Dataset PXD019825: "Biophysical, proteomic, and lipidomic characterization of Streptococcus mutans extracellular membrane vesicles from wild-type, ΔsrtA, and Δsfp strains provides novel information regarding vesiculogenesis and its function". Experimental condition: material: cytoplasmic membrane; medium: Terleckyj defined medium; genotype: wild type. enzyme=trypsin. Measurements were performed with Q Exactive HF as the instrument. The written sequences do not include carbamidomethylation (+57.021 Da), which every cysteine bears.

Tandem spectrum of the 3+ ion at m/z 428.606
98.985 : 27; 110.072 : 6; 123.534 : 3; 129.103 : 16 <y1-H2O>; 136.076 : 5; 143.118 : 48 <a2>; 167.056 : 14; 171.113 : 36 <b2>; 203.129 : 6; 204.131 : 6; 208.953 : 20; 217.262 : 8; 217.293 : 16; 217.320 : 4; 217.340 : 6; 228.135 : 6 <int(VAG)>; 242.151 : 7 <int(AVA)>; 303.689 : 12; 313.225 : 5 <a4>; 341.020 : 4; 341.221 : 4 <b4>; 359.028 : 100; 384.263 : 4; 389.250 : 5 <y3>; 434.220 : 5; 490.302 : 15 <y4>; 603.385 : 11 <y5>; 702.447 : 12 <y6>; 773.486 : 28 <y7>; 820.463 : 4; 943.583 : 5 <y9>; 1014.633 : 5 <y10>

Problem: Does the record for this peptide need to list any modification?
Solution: No modifications to list.

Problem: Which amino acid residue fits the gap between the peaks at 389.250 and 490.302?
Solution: For a gap of 101.052, the match is threonine (T), with residue mass 101.048.

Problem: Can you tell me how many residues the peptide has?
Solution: The peptide is 13 residues long.

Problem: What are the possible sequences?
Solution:
  VAVAGIAVITNKK	99%